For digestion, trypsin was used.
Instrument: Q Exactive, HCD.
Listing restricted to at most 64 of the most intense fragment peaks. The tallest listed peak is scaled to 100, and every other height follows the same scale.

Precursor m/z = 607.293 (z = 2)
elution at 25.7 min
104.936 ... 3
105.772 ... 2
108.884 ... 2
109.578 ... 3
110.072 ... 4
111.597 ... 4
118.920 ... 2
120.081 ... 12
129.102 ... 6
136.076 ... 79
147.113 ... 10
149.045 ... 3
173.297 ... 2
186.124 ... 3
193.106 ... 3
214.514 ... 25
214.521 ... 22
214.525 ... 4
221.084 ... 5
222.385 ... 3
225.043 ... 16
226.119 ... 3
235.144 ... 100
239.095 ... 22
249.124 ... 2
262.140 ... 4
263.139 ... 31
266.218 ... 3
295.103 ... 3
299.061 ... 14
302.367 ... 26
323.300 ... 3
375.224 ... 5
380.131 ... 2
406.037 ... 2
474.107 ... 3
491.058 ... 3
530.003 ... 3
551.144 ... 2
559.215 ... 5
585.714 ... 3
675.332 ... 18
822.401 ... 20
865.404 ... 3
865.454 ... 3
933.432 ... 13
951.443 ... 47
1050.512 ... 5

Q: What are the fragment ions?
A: 147.113 y1+; 262.140 y2+; 375.224 y3+; 675.332 y6+; 822.401 y7+; 951.443 y8+; 1050.512 y9+; 263.139 b2+; 129.102 y1-H2O+; 933.432 y8-H2O+; 235.144 a2+; 120.081 imm(F); 136.076 imm(Y)

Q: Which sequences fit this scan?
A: YVEFGNEIDK 99%

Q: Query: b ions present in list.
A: b2.

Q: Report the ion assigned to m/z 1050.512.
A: m/z 1050.512 corresponds to y9+, i.e. the last 9 residues (VEFGNEIDK), charge 1+.

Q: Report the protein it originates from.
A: Uncharacterized protein (I8Y58_000081, A0AAN5KNE7), residues 185 to 194 (shared; other genes: 4).